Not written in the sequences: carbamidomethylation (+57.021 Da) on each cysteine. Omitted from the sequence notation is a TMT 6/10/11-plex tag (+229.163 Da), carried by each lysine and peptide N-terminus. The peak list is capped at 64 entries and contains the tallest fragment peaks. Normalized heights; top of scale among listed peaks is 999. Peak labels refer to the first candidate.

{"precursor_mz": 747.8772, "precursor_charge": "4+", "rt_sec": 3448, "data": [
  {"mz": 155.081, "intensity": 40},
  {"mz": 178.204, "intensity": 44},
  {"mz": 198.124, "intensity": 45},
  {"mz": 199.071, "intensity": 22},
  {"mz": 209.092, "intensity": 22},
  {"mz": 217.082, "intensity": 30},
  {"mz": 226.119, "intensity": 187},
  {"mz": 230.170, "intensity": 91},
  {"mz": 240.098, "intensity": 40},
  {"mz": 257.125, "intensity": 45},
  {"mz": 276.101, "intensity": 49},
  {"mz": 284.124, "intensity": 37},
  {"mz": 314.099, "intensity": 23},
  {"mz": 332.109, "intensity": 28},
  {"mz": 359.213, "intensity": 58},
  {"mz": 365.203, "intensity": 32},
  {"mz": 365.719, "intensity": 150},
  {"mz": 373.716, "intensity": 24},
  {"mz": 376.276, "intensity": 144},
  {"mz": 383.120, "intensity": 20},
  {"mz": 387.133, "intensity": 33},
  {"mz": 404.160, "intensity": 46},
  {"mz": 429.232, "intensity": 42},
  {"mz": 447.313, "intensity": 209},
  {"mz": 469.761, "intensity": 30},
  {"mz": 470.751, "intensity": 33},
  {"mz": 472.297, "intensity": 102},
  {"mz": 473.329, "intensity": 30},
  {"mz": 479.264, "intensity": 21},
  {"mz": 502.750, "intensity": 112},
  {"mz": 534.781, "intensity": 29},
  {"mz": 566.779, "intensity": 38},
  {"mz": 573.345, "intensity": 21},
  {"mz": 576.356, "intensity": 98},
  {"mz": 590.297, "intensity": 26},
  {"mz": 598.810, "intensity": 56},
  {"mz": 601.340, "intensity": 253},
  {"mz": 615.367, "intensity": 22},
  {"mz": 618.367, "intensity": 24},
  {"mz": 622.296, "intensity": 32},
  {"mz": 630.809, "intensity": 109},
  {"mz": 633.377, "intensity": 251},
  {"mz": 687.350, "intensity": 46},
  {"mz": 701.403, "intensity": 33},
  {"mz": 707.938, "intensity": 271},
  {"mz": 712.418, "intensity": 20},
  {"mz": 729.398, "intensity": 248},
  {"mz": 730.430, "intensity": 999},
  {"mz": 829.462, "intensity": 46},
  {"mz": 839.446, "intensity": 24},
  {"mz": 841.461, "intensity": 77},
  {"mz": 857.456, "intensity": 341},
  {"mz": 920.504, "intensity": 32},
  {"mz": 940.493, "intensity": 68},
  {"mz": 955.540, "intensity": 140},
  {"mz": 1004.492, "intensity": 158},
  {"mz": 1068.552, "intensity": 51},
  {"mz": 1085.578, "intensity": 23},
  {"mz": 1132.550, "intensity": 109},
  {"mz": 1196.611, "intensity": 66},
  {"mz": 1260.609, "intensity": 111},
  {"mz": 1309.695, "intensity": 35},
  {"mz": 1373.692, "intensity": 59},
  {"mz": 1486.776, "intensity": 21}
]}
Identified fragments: y1 = 376.276, y2 = 447.313, y3 = 576.356, y4 = 633.377, y5 = 730.430, y5^2 = 365.719, y7 = 955.540, b1 = 359.213, b2 = 472.297, b3 = 601.340, b4 = 729.398, b5 = 857.456, b6 = 1004.492, b7 = 1132.550, b8 = 1260.609, b9 = 1373.692, b10 = 1486.776, y4-H2O = 615.367, y5-H2O = 712.418, y6-NH3 = 841.461, y7-NH3^2 = 469.761, b5-H2O = 839.446, b6-CH4SO = 940.493, b7-CH4SO = 1068.552, b8-CH4SO = 1196.611, b9-CH4SO = 1309.695, a3 = 573.345, a4 = 701.403, a5 = 829.462, int(PG) = 155.081, int(PQ-CO) = 198.124, int(DT-H2O) = 199.071, int(DT) = 217.082, int(PQ) = 226.119, int(QQ) = 257.125, int(QM[+15.9949]) = 276.101, int(PGE) = 284.124, int(DDT-H2O) = 314.099, int(DDT) = 332.109, int(QQM[+15.9949]) = 404.160, cleaved tag = 230.170
Candidates, best first:
* ELEQQM[+15.9949]QQILDDTSEPQPGEAK [99%]
Explained intensity: 80%
Bond coverage: 16 of 21
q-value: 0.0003
From protein: Carnitine O-palmitoyltransferase 1, liver isoform (Cpt1a, P97742)
Location: 358-379
Organism: Mus musculus

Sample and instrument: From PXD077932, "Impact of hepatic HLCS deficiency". The sample comes from Mus musculus. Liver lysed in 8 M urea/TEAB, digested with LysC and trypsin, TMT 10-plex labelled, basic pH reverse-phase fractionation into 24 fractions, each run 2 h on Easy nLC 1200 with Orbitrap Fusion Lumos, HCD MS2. Sample details: run type: fraction series; material: liver; genotype: Hlcs floxed; time: 24 h fasted; tmt mix: eGFP-injected control and iCre-injected Hlcs liver knockout; fraction: 9. The enzyme used for digestion was trypsin. Instrument used: Orbitrap Fusion Lumos. Fragmentation used: HCD.